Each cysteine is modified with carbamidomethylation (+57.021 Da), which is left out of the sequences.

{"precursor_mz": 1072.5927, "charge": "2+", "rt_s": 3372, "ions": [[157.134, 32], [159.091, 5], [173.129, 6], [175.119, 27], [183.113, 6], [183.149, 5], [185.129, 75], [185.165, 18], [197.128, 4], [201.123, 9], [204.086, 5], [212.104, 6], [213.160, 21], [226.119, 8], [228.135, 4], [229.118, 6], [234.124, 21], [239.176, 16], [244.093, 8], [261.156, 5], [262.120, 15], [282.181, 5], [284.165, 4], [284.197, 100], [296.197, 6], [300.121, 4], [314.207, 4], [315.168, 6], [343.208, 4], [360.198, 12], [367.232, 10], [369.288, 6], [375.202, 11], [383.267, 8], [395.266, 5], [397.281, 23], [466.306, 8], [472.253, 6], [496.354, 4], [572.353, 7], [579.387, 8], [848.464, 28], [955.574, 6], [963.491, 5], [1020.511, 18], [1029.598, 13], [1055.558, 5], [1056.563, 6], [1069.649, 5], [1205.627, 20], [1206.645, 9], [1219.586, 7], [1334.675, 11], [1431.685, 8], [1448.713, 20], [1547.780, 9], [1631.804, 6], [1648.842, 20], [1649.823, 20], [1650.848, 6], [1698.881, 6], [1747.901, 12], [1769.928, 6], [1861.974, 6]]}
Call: AIVIVTVNEGKGDFELVGQR
Confidence: 0.99
PTMs: none; Elemental formula: C95H158N26O30; Calculated monoisotopic mass: 2143.1637 Da; Explained intensity: 67%; Cleavages seen: 14 of 19; Precursor neutral mass: 2143.171 Da; Order not fixed by the main ion series: A1-I2, G10-K11, F14-E15, L16-V17, G18-Q19
Peak labels: 175.119 is y1, 360.198 is y3, 572.353 is y5, 848.464 is y7, 963.491 is y8, 1020.511 is y9, 1205.627 is y11, 1334.675 is y12, 1448.713 is y13, 1547.780 is y14, 1648.842 is y15, 1747.901 is y16, 185.129 is b2, 284.197 is b3, 397.281 is b4, 496.354 is b5, 1431.685 is y13-NH3, 1631.804 is y15-NH3, 579.387 is b6-H2O, 157.134 is a2, 369.288 is a4, 173.129 is int VT-CO, 183.113 is int VT-H2O, 185.165 is int IV-CO, 201.123 is int VT, 213.160 is int IV, 244.093 is int NE, 296.197 is int IVT-H2O, 314.207 is int IVT, 315.168 is int TVN

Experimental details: enzyme=trypsin. Fragmented by HCD.